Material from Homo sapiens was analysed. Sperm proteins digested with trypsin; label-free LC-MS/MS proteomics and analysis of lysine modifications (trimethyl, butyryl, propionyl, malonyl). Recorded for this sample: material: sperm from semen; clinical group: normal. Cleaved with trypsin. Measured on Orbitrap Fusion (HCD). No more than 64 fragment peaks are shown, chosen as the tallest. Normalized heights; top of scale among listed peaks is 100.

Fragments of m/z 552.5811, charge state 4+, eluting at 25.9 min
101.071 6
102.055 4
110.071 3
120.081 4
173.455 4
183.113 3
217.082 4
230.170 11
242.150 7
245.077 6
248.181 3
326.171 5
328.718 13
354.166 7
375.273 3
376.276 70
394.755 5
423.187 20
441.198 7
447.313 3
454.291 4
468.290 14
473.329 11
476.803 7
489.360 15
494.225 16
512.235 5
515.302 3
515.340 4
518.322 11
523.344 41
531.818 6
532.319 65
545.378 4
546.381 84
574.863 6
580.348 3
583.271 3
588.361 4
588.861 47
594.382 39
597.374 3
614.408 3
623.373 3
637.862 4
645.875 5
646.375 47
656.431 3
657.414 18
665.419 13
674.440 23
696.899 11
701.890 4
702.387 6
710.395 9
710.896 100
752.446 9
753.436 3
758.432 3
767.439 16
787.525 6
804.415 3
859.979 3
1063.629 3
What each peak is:
376.276 y1
489.360 y2
546.381 y3
674.440 y4
787.525 y5
394.755 b4 2+
468.290 b5 2+
1063.629 b6
532.319 b6 2+
588.861 b7 2+
646.375 b8 2+
710.896 b9 2+
767.439 b10 2+
859.979 b12 2+
656.431 y4-H2O
657.414 y4-NH3
580.348 b7-NH3 2+
637.862 b8-NH3 2+
701.890 b9-H2O 2+
702.387 b9-NH3 2+
758.432 b10-H2O 2+
217.082 N(deam)E-CO internal
242.150 QL internal
245.077 N(deam)E internal
101.071 immonium Q
102.055 immonium E
120.081 immonium F
230.170 tag ion
Proposed sequence: (tmt)-K(tmt)GGSFQLN(deam)ELQGLK(tmt)
Confidence in the match: 98%
Competing matches: none close
Modifications: a TMT 6/10/11-plex tag on the N-terminus, a TMT 6/10/11-plex tag on K1, deamidation on N8 and a TMT 6/10/11-plex tag on K14
Chemical formula: C91[13C]12H170N21[15N]3O28
Monoisotopic mass: 2206.2930 Da
Precursor error: +1.0 ppm
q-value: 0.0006
Source protein: Lactotransferrin (LTF, P02788)
Protein's organism: Homo sapiens